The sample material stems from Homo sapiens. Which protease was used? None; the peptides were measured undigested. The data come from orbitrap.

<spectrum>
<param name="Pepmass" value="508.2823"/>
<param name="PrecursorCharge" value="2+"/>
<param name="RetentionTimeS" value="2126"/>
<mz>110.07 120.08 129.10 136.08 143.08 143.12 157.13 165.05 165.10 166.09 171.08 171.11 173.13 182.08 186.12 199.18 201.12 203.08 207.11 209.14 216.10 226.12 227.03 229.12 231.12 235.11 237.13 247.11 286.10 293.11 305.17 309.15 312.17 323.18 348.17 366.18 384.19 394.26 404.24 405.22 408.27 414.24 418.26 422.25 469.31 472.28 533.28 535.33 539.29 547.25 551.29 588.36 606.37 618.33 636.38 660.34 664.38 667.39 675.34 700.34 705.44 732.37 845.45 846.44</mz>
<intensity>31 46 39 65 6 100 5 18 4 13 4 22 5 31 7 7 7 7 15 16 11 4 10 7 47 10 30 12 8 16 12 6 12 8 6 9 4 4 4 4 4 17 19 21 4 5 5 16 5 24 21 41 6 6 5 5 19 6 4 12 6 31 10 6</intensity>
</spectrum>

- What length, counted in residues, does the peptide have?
  It has 9 residues.

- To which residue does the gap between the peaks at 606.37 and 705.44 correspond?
  The separation is 99.07, consistent with valine (V) at residue mass 99.07.

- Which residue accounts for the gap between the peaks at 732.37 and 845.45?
  The observed gap, 113.08, agrees with the residue mass of leucine or isoleucine (L/I), 113.08.

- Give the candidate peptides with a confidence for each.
  GLIGKHVEY, probability 99%

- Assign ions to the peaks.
  y1 182.08, y4 547.25, y5 675.34, y6 732.37, y7 845.45, b2 171.11, b5 469.31, b6 606.37, b7 705.44, y2-H2O 293.11, b6-H2O 588.36, a2 143.12, GK internal 186.12, VE-CO internal 201.12, HV-CO internal 209.14, VE internal 229.12, HV internal 237.13, GKH internal 323.18, HVE-H2O internal 348.17, HVE internal 366.18, GKHV internal 422.25, Imm-H 110.07, Imm-Y 136.08

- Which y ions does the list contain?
  y1, y4, y5, y6 and y7.

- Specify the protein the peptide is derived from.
  Spindlin-2A (SPIN2A, Q99865), residues 208 to 216; number of other genes with the same peptide: 1.

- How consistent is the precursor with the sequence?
  Theoretical m/z = 508.2822, thus error = +0.2 ppm.

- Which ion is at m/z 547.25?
  m/z 547.25 is assigned as y4, that is, the last 4 residues (HVEY), charge 1+.